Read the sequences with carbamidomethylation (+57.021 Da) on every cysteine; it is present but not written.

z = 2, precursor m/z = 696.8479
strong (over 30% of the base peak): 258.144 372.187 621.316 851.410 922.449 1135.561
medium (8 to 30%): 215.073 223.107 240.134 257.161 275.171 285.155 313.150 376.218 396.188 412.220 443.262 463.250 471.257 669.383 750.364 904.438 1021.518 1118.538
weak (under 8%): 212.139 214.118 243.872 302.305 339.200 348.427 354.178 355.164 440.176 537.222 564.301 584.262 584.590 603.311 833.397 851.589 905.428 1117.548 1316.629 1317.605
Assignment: SK(+42.01)NVATEGTSTQK (75%) / (+42.01)-SKNVATEGTSTQK (15%)
These differ only in where the modification sits.
Protein match: ATP-dependent RNA helicase DDX24 (DDX24, Q9GZR7) | Protein's organism: Homo sapiens | Neutral mass: 1391.681 Da
Identified fragments (best match): 275.171 is y(2), 376.218 is y(3), 463.250 is y(4), 564.301 is y(5), 621.316 is y(6), 750.364 is y(7), 851.410 is y(8), 922.449 is y(9), 1021.518 is y(10), 1135.561 is y(11), 258.144 is b(2), 372.187 is b(3), 471.257 is b(4), 1118.538 is b(11), 257.161 is y(2)-H2O, 603.311 is y(6)-H2O, 833.397 is y(8)-H2O, 904.438 is y(9)-H2O, 905.428 is y(9)-NH3, 1117.548 is y(11)-H2O, 240.134 is b(2)-H2O, 354.178 is b(3)-H2O, 355.164 is b(3)-NH3, 443.262 is a(4), 214.118 is int. NV, 285.155 is int. K(+42.01)N

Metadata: Sample from Homo sapiens. Conditions of this sample: strain: HepG2; material: cells; health: hepatoblastoma; genotype: wild type; extract: lysine acetylation peptide enrichment (pan anti-Kac). The digest was prepared with trypsin. MS instrument: Q Exactive HF | fragmentation: HCD.